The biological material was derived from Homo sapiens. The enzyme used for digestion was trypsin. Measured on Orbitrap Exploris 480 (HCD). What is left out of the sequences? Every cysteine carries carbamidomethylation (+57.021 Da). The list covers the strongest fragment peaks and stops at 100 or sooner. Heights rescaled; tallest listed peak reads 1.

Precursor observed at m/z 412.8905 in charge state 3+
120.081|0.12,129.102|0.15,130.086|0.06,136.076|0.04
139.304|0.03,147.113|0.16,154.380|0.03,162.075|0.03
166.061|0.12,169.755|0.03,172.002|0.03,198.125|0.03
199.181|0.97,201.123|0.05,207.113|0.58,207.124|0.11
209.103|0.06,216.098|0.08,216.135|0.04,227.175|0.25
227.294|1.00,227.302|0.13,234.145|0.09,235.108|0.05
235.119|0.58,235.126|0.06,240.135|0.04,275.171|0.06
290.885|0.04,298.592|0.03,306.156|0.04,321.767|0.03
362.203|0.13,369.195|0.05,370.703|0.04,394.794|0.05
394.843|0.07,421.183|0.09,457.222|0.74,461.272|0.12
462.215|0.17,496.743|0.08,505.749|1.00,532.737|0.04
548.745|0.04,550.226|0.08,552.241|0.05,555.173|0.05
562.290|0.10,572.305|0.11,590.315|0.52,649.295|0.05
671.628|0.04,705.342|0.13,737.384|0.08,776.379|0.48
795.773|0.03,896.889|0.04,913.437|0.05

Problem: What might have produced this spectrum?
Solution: LLPHAN[Deamidated]EVSQK (99%)

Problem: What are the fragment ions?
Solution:
129.10,y1-H2O
130.09,y1-NH3
147.11,y1
199.18,a2
207.12,int. PH-CO
209.10,int. HA
216.10,int. SQ
227.18,b2
235.12,int. PH
275.17,y2
306.16,int. PHA
362.20,y3
421.18,int. PHAN[Deamidated]
457.22,y8^2+
461.27,y4
496.74,y9-H2O^2+
505.75,y9^2+
550.23,int. PHAN[Deamidated]E
562.29,y10^2+
572.31,y5-H2O
590.32,y5
649.30,int. PHAN[Deamidated]EV
705.34,y6
913.44,y8

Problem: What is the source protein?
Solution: Apolipoprotein A-IV (APOA4, P06727), residues 113 to 123.

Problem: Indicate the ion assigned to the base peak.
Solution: m/z 505.749 corresponds to y9^2+, i.e. the last 9 residues (PHANEVSQK), charge 2+.

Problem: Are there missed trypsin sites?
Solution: Zero missed sites.

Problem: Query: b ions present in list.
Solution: b2.